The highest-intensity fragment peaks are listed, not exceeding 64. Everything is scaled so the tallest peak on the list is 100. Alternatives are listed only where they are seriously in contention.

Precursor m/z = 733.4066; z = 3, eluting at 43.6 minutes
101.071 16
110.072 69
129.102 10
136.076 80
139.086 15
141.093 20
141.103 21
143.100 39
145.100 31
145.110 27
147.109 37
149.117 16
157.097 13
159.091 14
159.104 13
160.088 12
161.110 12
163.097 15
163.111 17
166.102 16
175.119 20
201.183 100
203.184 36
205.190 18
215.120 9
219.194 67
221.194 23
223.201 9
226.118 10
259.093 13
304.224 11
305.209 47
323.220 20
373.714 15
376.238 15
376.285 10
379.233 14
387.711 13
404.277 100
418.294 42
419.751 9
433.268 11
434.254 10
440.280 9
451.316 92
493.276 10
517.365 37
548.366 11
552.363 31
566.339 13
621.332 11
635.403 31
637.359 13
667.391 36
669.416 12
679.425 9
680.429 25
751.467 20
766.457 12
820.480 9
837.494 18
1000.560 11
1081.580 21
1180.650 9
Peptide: (itraq8)-IVYASSSSVYGLN(deam)TK(itraq8) (almost certain)
Mods: an iTRAQ 8-plex tag on the N-terminus, deamidation on N13 and an iTRAQ 8-plex tag on K15; Chemical formula: C85[13C]14H160N22[15N]2O31; Precursor error: -5.1 ppm; Explained intensity: 28%; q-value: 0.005; Neutral mass: 2197.198 Da; Order taken from the database: S7-V9, G11-L12
Identified fragments: 451.316 is y1, 136.076 is imm Y, 418.294 is b1, 517.365 is b2, 667.391 is y3, 552.363 is y2, 680.429 is b3, 1081.580 is b8-18, 751.467 is b4, 837.494 is y5, 637.359 is y9(2+), 1000.560 is y6, 820.480 is b5-18, 1180.650 is b9-18

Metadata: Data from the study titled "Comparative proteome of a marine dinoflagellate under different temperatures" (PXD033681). The analysed material came from Prorocentrum donghaiense. Sample details: material: cells; medium: K medium in filtered seawater (30 psu); itraq mix: 19, 22, 25 and 28 °C, two biological replicates each. The peptides come from proteins digested with trypsin. The spectra come from Q Exactive, and fragmentation was by HCD.